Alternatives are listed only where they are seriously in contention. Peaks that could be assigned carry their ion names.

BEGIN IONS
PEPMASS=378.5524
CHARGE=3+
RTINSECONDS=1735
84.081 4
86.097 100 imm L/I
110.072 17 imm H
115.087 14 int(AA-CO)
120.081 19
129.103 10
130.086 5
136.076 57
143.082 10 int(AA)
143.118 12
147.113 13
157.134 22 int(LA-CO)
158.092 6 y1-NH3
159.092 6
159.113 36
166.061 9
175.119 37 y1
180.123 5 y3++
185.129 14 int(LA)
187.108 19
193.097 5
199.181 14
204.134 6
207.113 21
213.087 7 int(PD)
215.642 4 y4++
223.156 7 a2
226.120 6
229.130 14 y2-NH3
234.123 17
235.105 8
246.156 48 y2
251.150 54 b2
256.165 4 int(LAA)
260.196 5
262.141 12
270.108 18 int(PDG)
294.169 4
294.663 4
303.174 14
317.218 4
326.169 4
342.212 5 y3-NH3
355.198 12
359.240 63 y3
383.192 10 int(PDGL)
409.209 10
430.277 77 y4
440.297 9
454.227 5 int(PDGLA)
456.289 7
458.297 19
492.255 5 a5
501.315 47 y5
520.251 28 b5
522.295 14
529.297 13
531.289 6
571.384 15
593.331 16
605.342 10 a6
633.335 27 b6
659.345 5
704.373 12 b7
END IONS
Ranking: {"LHPDGLAALAR": "99%"}
Formula: C50H84N16O14
Calculated monoisotopic mass: 1132.6353 Da
Precursor mass error: +0.1 ppm
Share of listed intensity explained: 60%
Backbone bonds with an ion: 7 of 10
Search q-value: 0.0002
Measured neutral mass: 1132.635 Da

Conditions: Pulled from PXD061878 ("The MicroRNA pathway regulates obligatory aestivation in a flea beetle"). Taxonomy: Psylliodes chrysocephalus. Recorded for this sample: material: whole body, adult females (pool of 4). The digest was prepared with trypsin. Spectra from Q Exactive, fragmentation method HCD.